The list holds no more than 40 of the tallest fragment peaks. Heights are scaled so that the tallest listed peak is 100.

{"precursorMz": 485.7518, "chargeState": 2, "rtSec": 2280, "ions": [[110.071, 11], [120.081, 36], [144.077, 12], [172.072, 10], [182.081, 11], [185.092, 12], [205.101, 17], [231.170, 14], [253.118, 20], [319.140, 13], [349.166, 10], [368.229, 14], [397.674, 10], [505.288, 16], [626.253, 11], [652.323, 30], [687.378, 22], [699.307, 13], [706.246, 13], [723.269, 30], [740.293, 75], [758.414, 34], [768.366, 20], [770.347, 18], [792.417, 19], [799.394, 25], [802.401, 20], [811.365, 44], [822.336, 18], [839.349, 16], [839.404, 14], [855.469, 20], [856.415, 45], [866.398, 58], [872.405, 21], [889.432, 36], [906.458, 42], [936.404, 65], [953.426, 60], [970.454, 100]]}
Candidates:
- DPAQRAEAL - 85%
- none of these - 15%
Mods: none
Chemical formula: C40H67N13O15
Monoisotopic mass: 969.4880 Da
Bond coverage: 5 of 8
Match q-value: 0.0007
Taxon: Homo sapiens
Residues the ladder does not order: Q4-E7
Matched peaks:
m/z 185.092: a2
m/z 687.378: y6
m/z 758.414: y7
m/z 768.366: b7
m/z 839.404: b8
m/z 855.469: y8
Probably co-isolated: NGFM(ox)HHVL (2+), giving b2 172.072, y2 231.170, b3 319.140, y3 368.229, y4 505.288, y5 652.323, b6 740.293, y6 799.394, y7 856.415

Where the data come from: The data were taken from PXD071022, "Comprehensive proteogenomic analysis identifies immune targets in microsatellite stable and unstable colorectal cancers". This sample is of Homo sapiens origin. Sample conditions: material: primary tumor tissue (colon); clinical group: colorectal adenocarcinoma; extract: HLA class I peptides (W6/32 immunoprecipitation). The samples were not digested with a protease. Source instrument: Orbitrap Ascend.